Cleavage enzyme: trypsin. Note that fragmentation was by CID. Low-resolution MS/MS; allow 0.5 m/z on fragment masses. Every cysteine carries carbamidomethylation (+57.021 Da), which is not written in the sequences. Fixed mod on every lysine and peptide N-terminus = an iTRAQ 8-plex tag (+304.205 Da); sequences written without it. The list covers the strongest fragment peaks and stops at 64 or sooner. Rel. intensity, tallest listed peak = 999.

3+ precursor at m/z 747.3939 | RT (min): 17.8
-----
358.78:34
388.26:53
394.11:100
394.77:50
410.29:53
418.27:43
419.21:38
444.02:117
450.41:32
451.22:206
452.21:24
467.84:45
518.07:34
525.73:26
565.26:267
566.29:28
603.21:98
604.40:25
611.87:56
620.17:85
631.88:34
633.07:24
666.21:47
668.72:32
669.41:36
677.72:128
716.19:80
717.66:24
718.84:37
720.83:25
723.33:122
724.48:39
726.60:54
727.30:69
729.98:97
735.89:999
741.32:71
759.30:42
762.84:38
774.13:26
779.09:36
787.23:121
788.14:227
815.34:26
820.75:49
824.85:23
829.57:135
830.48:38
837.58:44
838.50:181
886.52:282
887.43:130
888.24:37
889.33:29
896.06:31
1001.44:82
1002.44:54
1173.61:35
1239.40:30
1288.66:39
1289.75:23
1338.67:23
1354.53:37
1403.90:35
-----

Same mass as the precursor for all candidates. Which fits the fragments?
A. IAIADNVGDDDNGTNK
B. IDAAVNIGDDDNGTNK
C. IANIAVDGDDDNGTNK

IANIAVDGDDDNGTNK (C).

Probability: 99%
Annotated peaks: {"b5^2+": 394.11, "b1": 418.27, "y1": 451.22, "y1 M+1": 452.21, "y2": 565.26, "y2 M+1": 566.29, "b3": 603.21, "b3 M+1": 604.40, "y9^2+": 620.17, "y3": 666.21, "y10^2+": 677.72, "y4": 723.33, "y4 M+1": 724.48, "y11^2+": 727.30, "y12^2+": 762.84, "b13^2+": 788.14, "b14-18^2+": 829.57, "b14^2+": 838.50, "b6 or b15-18^2+": 886.52, "b7": 1001.44, "b7 M+1": 1002.44, "b9": 1173.61, "y9": 1239.40, "b10": 1288.66, "b10 M+1": 1289.75, "y10": 1354.53}